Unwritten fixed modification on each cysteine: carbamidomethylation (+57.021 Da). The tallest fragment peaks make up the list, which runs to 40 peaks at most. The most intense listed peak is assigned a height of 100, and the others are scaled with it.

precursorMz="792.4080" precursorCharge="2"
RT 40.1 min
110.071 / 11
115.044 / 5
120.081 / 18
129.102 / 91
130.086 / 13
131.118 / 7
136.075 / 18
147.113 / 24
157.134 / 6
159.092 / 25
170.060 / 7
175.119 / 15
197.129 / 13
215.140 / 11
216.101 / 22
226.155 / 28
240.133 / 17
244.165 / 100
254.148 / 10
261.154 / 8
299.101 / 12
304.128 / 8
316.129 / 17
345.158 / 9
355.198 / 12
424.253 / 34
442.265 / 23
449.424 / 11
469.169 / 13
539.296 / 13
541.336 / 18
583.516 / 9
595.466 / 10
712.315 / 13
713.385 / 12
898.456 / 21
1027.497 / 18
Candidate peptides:
1) WEKLEGQGDVPTPK (confidence 0.99)
Modifications: none | Monoisotopic mass: 1582.7991 Da | Explained intensity: 64% | Species: Homo sapiens | Residues whose order the peaks leave open: W1-E2, K3-L4, G6-Q7, G8-D9, P11-T12
Peaks accounted for:
- 129.102: y1-H2O
- 130.086: y1-NH3
- 147.113: y1
- 159.092: immonium W
- 197.129: internal VP
- 226.155: y2-H2O
- 244.165: y2
- 316.129: b2
- 424.253: y4-H2O
- 442.265: y4
- 539.296: b4-H2O
- 541.336: y5
- 713.385: y7
- 898.456: y9
- 1027.497: y10

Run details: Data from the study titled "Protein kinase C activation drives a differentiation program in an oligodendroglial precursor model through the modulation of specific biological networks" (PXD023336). Taxon: Homo sapiens. Digest: trypsin. Instrument: Q Exactive (fragmentation by HCD).